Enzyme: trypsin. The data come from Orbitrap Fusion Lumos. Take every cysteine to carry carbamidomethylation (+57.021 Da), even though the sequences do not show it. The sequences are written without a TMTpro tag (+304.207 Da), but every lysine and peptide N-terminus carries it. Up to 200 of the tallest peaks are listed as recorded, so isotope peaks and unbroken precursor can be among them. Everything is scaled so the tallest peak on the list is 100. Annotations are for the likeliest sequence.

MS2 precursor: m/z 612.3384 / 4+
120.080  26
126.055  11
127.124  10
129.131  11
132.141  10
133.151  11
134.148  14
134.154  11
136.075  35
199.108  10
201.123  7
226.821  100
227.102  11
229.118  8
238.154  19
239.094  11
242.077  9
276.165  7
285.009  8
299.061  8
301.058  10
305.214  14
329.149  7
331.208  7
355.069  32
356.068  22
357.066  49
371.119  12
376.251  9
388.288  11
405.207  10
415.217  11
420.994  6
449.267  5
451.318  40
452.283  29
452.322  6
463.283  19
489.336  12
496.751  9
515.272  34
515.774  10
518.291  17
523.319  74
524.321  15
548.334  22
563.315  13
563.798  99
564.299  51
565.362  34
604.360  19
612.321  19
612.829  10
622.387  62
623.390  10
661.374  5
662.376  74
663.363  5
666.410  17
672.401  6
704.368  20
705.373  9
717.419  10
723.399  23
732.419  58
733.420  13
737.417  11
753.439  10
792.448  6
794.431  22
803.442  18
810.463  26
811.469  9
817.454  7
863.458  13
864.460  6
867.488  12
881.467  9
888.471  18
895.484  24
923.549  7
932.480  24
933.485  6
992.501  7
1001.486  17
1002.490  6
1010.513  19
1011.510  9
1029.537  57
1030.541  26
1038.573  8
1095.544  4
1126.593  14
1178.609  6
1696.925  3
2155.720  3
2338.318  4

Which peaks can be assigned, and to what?
523.319: b2
622.387: b3
451.318: y1
565.362: y2
452.283: b1
810.463: y5
120.080: Imm-F
794.431: b5
548.334: y2-NH3
1010.513: b7
666.410: y3
524.321: b2 isotope
305.214: cleaved tag
134.148: tag reporter
863.458: b6-H2O
415.217: int(EVSV)
737.417: b4
133.151: tag reporter
129.131: tag reporter
134.154: tag reporter
623.390: b3 isotope
132.141: tag reporter
127.124: tag reporter
753.439: y4
1011.510: b7 isotope
811.469: y5 isotope
881.467: b6
1038.573: y7
992.501: b7-H2O
923.549: y6
452.322: y1 isotope
864.460: b6-H2O isotope
792.448: y5-H2O
1178.609: b9-H2O

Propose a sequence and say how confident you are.
FAVN(deam)GSEVSVIDLGSTNK (firm, 99%)

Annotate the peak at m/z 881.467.
It is b6 at m/z 881.467: the first 6 residues (FAVNGS), charge 1+.

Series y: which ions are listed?
y1, y2, y3, y4, y5, y6 and y7.